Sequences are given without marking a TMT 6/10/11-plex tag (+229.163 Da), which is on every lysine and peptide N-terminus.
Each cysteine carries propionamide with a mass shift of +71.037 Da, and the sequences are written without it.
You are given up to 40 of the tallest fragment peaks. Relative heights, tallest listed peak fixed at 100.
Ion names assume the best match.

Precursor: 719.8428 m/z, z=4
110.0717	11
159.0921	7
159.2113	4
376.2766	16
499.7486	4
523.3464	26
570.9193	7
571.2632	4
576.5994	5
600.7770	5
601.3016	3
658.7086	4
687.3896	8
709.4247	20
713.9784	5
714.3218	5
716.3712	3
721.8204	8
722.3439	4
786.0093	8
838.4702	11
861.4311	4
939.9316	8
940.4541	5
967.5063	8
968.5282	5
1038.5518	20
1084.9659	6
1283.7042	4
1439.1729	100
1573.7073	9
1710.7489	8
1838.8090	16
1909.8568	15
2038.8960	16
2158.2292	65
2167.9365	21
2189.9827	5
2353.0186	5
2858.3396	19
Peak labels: 376.28 (y1 +K), 523.35 (y2 +F), 709.42 (y3 +W), 838.47 (y4 +E), 967.51 (y5 +E), 1038.55 (y6 +A), 939.93 (y13(2+)), 2189.98 (y15 +CH), 687.39 (b4), 861.43 (b5 +C), 499.75 (b6(2+) +H), 600.78 (b8(2+) +SD), 721.82 (b10(2+) +QN), 1573.71 (b11 +M), 1710.75 (b12 +H), 570.92 (b12(3+)), 1838.81 (b13 +Q), 1909.86 (b14 +A), 2038.90 (b15 +E), 2167.94 (b16 +E), 110.07 (Imm-H), 159.09 (Imm-W)
Peptide: SQLECHSDQNMHQAEEWFK
Posterior probability: 0.99
Other candidates: n/a
Modifications: only the fixed ones | Molecular formula: C118[13C]8H188N32[15N]2O39S2 | Intensity explained: 50% | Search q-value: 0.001 | Taxon: Mus musculus | Neutral mass: 2875.342 Da | Order taken from the database: S1-E4, S7-D8, Q9-N10

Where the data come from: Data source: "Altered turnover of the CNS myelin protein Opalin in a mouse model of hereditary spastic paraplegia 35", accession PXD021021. organism=Mus musculus. Recorded for this sample: material: brain myelin; mixed conditions: wild type and FA2H knockout at 6, 13 and 17 months. Proteolytic enzyme: trypsin. Mass spectrometer: LTQ Orbitrap Velos. The software merged each recognised isotope cluster into one peak at charge 1.